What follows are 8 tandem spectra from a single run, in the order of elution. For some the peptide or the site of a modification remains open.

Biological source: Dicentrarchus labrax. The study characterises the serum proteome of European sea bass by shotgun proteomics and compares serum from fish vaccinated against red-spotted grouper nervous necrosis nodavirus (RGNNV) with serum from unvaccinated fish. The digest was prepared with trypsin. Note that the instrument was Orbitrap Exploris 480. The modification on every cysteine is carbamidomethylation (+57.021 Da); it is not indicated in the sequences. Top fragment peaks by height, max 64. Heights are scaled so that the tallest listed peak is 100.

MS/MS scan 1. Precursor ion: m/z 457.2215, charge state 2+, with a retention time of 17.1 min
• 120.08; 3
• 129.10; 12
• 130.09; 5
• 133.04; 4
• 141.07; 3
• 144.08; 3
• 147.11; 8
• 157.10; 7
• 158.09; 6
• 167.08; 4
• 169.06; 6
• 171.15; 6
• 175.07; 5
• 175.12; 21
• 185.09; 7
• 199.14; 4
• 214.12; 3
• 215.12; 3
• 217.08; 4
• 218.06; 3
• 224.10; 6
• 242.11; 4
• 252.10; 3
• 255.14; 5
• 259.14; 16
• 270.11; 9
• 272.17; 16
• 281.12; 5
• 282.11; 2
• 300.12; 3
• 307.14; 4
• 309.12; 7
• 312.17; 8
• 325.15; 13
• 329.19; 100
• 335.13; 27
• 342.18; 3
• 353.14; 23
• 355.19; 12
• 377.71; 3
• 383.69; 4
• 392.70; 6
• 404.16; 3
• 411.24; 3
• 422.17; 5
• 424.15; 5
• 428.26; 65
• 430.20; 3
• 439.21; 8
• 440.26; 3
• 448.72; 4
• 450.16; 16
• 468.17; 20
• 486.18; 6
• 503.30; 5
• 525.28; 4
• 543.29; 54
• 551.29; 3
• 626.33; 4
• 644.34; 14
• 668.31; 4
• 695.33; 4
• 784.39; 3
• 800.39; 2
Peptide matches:
1. EGT(-h2o)TDVGPR, moderate, 80%
2. E(-h2o)GTTDVGPR, very weak, 5%
The fragments leave the site open.
Observed mass: 912.428 Da
Assignments, assuming the first:
175.12  y1 +R
272.17  y2 +P
329.19  y3 +G
428.26  y4 +V
543.29  y5 +D
644.34  y6 +T
784.39  y8 +GT(-h2o)
392.70  y8^2+
270.11  b3 +EGT(-h2o)
486.18  b5 +TD
158.09  y1-NH3
255.14  y2-NH3
312.17  y3-NH3
411.24  y4-NH3
525.28  y5-H2O
626.33  y6-H2O
355.19  y7-H2O^2+
383.69  y8-H2O^2+
169.06  b2-H2O
252.10  b3-H2O
353.14  b4-H2O
468.17  b5-H2O
242.11  a3
129.10  internal VG-CO
141.07  internal GT(-h2o)
157.10  internal VG
167.08  internal T(-h2o)T-H2O
185.09  internal T(-h2o)T
217.08  internal TD
282.11  internal T(-h2o)TD-H2O
300.12  internal T(-h2o)TD

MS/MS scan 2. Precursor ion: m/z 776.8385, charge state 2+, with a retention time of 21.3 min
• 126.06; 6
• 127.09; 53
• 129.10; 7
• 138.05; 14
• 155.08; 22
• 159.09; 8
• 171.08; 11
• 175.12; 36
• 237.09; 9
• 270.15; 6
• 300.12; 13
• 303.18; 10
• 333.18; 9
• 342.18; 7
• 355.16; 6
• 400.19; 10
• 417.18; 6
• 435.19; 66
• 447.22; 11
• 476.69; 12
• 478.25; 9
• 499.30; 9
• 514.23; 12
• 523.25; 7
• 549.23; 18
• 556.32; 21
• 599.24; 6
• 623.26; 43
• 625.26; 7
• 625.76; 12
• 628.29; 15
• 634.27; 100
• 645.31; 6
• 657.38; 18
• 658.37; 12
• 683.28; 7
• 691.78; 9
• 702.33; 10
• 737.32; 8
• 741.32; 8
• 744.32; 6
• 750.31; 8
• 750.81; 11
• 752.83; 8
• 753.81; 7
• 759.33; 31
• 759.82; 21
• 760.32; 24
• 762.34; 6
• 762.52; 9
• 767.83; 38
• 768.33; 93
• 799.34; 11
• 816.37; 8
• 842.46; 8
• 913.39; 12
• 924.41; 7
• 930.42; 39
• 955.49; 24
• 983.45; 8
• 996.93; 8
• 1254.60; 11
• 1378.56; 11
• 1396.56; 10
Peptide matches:
1. IGDSLDNNGNNNQR plus a sodium ion in place of a proton (+21.982 Da), site not determined, strong, 90%
Observed mass: 1551.662 Da
Assignments:
175.12  y1 +R
303.18  y2 +Q
645.31  y5 +NNN
702.33  y6 +G
816.37  y7 +N
930.42  y8 +N
634.27  y11^2+ +SLD(na)
691.78  y12^2+ +D
623.26  b6
737.32  b7 +N
1378.56  b13
400.19  y3-NH3
514.23  y4-NH3
628.29  y5-NH3
799.34  y7-NH3
913.39  y8-NH3
625.26  y11-H2O^2+
625.76  y11-NH3^2+
683.28  y12-NH3^2+
355.16  b4-H2O
767.83  parent-H2O^2+
768.33  parent-NH3^2+

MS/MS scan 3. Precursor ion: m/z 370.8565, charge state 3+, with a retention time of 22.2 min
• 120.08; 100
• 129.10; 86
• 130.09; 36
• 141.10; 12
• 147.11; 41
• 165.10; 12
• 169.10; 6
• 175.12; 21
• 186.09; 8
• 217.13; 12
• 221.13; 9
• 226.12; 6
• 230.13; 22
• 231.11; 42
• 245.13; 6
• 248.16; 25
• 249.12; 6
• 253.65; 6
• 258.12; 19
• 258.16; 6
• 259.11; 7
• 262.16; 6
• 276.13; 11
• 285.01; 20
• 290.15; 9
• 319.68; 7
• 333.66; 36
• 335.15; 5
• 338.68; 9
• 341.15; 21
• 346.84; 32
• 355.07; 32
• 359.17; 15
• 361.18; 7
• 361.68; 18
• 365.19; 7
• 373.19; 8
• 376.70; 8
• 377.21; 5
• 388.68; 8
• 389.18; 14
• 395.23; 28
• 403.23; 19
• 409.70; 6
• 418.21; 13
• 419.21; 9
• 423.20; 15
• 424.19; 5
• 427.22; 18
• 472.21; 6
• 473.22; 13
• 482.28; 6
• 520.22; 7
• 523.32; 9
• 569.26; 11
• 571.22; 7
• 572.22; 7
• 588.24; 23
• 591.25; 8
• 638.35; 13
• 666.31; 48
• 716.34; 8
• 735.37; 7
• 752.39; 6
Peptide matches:
1. QFT(-h2o)NDKFTK, strong, 90%
Mass error: -2.6 ppm
Observed mass: 1109.548 Da
Assignments:
147.11  y1 +K
248.16  y2 +T
395.23  y3 +F
523.32  y4 +K
262.16  y4^2+
638.35  y5 +D
319.68  y5^2+
752.39  y6 +N
376.70  y6^2+
418.21  y7^2+ +T(-h2o)
276.13  b2 +QF
359.17  b3 +T(-h2o)
473.22  b4 +N
588.24  b5 +D
716.34  b6 +K
129.10  y1-H2O
130.09  y1-NH3
253.65  y4-NH3^2+
735.37  y6-NH3
409.70  y7-NH3^2+
258.12  b2-H2O
259.11  b2-NH3
423.20  b7-H2O^2+
365.19  parent-NH3^3+
221.13  internal FT-CO
231.11  internal FT(-h2o)
249.12  internal FT
120.08  imm F

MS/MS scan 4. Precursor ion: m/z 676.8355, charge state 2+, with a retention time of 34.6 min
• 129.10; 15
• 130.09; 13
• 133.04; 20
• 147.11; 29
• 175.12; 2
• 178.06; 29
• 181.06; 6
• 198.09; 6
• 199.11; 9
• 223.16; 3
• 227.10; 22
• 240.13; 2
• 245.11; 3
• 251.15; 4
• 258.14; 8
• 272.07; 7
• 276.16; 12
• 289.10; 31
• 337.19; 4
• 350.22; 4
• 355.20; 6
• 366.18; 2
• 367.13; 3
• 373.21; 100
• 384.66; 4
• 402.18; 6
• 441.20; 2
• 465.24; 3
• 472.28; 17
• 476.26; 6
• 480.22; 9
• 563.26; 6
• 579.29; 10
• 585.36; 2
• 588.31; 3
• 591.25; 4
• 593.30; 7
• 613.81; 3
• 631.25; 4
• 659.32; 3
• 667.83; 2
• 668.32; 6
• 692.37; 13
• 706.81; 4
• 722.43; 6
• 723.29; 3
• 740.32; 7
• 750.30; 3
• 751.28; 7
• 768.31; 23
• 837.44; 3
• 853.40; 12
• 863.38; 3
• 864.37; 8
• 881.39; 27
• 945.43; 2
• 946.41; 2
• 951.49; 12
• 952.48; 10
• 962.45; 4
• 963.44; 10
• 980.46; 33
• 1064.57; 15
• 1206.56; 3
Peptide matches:
1. CQLNDHIVPEK, very strong, 99%
Mass error: +0.7 ppm
Observed mass: 1351.656 Da
Cleavage: one end was not made by the enzyme
Assignments:
147.11  y1 +K
276.16  y2 +E
373.21  y3 +P
472.28  y4 +V
585.36  y5 +I
722.43  y6 +H
951.49  y8 +ND
1064.57  y9 +L
289.10  b2 +CQ
402.18  b3 +L
631.25  b5 +ND
768.31  b6 +H
384.66  b6^2+
881.39  b7 +I
441.20  b7^2+
980.46  b8 +V
1206.56  b10 +PE
129.10  y1-H2O
130.09  y1-NH3
258.14  y2-H2O
355.20  y3-H2O
588.31  y10-NH3^2+
272.07  b2-NH3
750.30  b6-H2O
751.28  b6-NH3
863.38  b7-H2O
864.37  b7-NH3
962.45  b8-H2O
963.44  b8-NH3
133.04  a1
740.32  a6
853.40  a7
667.83  parent-H2O^2+
668.32  parent-NH3^2+
199.11  internal PE-CO
223.16  internal HI-CO
227.10  internal PE
251.15  internal HI
350.22  internal HIV
366.18  internal DHI
367.13  internal NDH
465.24  internal DHIV
480.22  internal LNDH

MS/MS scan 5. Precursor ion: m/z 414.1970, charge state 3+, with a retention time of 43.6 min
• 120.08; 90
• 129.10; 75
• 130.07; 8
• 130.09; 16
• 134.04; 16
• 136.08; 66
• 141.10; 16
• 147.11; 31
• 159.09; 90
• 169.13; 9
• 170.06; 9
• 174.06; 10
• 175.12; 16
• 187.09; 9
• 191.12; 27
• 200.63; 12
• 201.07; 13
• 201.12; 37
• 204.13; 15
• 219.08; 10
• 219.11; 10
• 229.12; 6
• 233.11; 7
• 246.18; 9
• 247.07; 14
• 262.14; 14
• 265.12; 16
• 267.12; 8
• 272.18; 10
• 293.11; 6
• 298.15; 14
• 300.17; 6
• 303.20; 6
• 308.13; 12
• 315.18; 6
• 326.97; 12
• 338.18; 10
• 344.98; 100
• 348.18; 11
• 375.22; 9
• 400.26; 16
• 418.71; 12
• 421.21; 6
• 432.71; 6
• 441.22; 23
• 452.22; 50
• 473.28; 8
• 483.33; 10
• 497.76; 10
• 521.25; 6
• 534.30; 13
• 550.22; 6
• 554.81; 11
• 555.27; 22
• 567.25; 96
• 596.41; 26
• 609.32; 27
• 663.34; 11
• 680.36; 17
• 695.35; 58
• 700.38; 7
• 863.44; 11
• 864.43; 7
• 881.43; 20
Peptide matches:
1. MDLWKN(deam)NYR, very strong, 98%
Mass error: -1.2 ppm
Observed mass: 1239.569 Da
Assignments:
175.12  y1 +R
338.18  y2 +Y
452.22  y3 +N
567.25  y4 +N(deam)
695.35  y5 +K
348.18  y5^2+
881.43  y6 +W
441.22  y6^2+
497.76  y7^2+ +L
555.27  y8^2+ +D
247.07  b2 +MD
550.22  y4-NH3
219.08  a2
136.08  imm Y
159.09  imm W

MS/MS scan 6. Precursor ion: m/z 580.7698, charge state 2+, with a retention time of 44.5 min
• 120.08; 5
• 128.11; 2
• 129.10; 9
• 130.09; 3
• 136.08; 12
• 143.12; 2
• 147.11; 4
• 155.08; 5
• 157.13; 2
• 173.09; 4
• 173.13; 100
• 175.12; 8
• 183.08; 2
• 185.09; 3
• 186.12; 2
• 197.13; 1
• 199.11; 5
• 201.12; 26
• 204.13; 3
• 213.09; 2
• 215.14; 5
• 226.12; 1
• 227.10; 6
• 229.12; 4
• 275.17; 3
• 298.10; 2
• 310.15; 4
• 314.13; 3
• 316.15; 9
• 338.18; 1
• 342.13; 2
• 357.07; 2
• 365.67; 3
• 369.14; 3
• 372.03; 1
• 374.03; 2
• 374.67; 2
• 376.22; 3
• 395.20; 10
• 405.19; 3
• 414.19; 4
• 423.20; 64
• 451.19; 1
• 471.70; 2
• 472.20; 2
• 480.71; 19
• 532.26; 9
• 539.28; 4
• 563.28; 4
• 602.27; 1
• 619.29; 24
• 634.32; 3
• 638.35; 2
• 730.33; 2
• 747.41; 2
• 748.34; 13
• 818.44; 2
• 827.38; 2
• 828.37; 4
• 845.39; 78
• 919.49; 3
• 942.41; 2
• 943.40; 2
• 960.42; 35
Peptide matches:
1. SIDPESHGYR, very strong, 99%
Mass error: -0.6 ppm
Observed mass: 1159.525 Da
Cleavage: one end was not made by the enzyme
Assignments:
175.12  y1 +R
338.18  y2 +Y
395.20  y3 +G
532.26  y4 +H
619.29  y5 +S
310.15  y5^2+
748.34  y6 +E
374.67  y6^2+
845.39  y7 +P
423.20  y7^2+
960.42  y8 +D
480.71  y8^2+
201.12  b2 +SI
316.15  b3 +D
602.27  y5-NH3
730.33  y6-H2O
365.67  y6-H2O^2+
827.38  y7-H2O
828.37  y7-NH3
414.19  y7-H2O^2+
942.41  y8-H2O
471.70  y8-H2O^2+
472.20  y8-NH3^2+
173.13  a2
185.09  internal DP-CO
199.11  internal PE-CO
213.09  internal DP
227.10  internal PE
229.12  internal ID
314.13  internal PES
342.13  internal DPE
451.19  internal PESH
136.08  imm Y

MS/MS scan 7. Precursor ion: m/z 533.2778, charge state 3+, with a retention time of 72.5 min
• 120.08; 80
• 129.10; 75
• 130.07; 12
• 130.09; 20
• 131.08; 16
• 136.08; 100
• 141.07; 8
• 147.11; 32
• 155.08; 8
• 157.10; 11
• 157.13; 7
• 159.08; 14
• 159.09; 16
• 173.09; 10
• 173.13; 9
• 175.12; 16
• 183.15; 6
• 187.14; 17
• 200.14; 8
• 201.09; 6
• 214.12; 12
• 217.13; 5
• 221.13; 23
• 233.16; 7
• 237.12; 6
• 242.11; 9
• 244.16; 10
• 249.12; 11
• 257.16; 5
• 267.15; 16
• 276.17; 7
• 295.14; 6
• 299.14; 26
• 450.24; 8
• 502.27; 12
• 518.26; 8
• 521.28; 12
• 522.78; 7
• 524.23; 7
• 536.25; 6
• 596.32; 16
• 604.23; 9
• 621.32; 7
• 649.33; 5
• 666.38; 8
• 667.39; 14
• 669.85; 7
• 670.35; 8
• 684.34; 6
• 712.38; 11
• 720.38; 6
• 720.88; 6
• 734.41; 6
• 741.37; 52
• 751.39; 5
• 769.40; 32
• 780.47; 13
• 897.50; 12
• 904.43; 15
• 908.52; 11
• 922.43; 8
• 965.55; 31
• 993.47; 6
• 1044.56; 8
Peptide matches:
1. GTTFFFKGPHLW(diox)K, strong, 85%
Mass error: +1.7 ppm
Observed mass: 1596.812 Da
Assignments:
147.11  y1 +K
712.38  y5
769.40  y6 +G
897.50  y7 +K
1044.56  y8 +F
522.78  y8^2+
596.32  y9^2+ +F
669.85  y10^2+ +F
720.38  y11^2+ +T
159.08  b2 +GT
129.10  y1-H2O
130.09  y1-NH3
141.07  b2-H2O
242.11  b3-H2O
536.25  b5-H2O
131.08  a2
120.08  imm F
159.09  imm W
670.35  y10^2+ isotope
720.88  y11^2+ isotope

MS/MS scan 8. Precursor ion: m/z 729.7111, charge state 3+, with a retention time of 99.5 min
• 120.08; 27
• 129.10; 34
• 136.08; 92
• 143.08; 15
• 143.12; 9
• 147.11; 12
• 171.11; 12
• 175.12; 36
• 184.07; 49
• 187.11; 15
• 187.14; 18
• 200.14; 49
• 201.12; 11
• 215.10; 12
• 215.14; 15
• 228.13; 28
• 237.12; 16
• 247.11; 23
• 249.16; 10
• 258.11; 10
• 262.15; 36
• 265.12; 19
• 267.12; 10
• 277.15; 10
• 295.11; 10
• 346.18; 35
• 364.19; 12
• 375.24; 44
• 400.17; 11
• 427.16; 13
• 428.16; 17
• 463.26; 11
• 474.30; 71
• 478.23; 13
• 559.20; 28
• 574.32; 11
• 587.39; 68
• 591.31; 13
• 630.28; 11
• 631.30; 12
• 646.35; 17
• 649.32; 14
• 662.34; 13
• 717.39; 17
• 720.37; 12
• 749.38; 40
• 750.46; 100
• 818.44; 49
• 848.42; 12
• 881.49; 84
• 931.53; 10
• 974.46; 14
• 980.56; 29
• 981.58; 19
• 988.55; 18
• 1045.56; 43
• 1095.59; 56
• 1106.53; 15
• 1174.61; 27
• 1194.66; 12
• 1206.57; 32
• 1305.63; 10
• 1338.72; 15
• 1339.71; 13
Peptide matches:
1. YTVVGEAQGSVDVMYLVLSR via the M+1 peak, very strong, 99%
Observed mass: 2186.111 Da (M+1 peak)
Assignments:
175.12  y1 +R
262.15  y2 +S
375.24  y3 +L
474.30  y4 +V
587.39  y5 +L
750.46  y6 +Y
881.49  y7 +M
980.56  y8 +V
1095.59  y9 +D
1194.66  y10 +V
1338.72  y12 +GS
265.12  b2 +YT
364.19  b3 +V
463.26  b4 +V
649.32  b6 +GE
848.42  b8 +AQ
1206.57  b12
1305.63  b13 +V
247.11  b2-H2O
346.18  b3-H2O
631.30  b6-H2O
974.46  b10-H2O
237.12  a2
187.11  internal SV
201.12  internal TV
215.10  internal VD
249.16  internal YL-CO
258.11  internal GEA
267.12  internal MY-CO
277.15  internal YL
295.11  internal MY
136.08  imm Y